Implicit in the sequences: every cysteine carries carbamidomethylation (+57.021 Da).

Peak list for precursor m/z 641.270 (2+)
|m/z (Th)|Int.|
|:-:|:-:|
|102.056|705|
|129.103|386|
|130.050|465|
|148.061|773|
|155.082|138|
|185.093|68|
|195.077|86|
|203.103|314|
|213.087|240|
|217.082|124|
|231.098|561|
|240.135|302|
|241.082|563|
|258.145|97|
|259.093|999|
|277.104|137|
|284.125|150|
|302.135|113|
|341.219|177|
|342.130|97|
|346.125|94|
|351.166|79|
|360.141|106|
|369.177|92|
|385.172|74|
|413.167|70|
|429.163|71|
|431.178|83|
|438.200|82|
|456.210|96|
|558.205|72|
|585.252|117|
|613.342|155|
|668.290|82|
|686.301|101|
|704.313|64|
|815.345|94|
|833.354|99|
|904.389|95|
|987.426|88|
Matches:
* EKSEETEATEE | 0.99
Modifications: none
Explained intensity: 71%
Bonds covered: 7 of 10
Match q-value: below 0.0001
Protein: Small ribosomal subunit protein uS2 (rpsB, P66543)
Location: 245-255
Protein's organism: Staphylococcus aureus
Residues the ladder does not order: E1-K2, S3-E5
Fragment matches: {"259.093": "y2-H2O+", "148.061": "y1+", "102.056": "a1+", "231.098": "int(ET)", "130.050": "y1-H2O+", "203.103": "int(ET-CO)", "240.135": "b2-H2O+", "213.087": "int(ET-H2O)", "277.104": "y2+", "217.082": "int(SE)", "585.252": "b5-H2O+", "302.135": "b5++", "360.141": "y3-H2O+", "686.301": "b6-H2O+", "833.354": "b7+", "258.145": "b2+", "456.210": "b4-H2O+", "904.389": "b8+", "815.345": "b7-H2O+", "346.125": "int(SEE)", "987.426": "b9-H2O+", "431.178": "y4-H2O+", "704.313": "b6+"}

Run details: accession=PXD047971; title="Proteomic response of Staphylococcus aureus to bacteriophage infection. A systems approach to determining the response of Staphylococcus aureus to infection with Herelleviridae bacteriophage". Sample organism: Staphylococcus aureus. Recorded for this sample: strain: SA191REV (sequence type 239); material: cells; medium: LB. The peptides result from digestion with trypsin. Instrument of acquisition: Q Exactive HF.